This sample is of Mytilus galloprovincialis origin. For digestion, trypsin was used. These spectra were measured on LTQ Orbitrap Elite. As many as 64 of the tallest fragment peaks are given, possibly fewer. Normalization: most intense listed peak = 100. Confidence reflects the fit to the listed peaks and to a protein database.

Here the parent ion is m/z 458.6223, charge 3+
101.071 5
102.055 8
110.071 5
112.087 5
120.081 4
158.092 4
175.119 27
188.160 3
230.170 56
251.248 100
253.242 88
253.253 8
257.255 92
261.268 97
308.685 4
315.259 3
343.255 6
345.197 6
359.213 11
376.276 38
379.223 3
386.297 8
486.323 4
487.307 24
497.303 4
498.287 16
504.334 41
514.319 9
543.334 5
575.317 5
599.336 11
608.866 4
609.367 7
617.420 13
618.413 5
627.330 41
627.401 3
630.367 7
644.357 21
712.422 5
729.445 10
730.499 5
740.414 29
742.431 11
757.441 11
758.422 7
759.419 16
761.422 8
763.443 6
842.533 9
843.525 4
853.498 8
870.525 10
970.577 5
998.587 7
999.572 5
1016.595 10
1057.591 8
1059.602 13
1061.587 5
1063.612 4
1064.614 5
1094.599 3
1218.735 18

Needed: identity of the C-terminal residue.
K = lysine.

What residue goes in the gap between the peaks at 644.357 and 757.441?
Gap 113.084: leucine or isoleucine (L/I), residue mass 113.084.

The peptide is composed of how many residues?
A total of 7 residues.

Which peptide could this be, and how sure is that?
{"(+229.16)-REELLQK(+229.16)": "98%"}

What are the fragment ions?
  101.071 Q immonium
  102.055 E immonium
  112.087 R-NH3 immonium
  230.170 tag ion
  376.276 y1
  379.223 b4++
  486.323 y2-H2O
  487.307 y2-NH3
  497.303 b2-H2O
  498.287 b2-NH3
  504.334 y2
  617.420 y3
  627.330 b3-NH3
  644.357 b3
  729.445 a4
  730.499 y4
  740.414 b4-NH3
  757.441 b4
  842.533 a5
  853.498 b5-NH3
  870.525 b5
  970.577 y6-H2O
  998.587 b6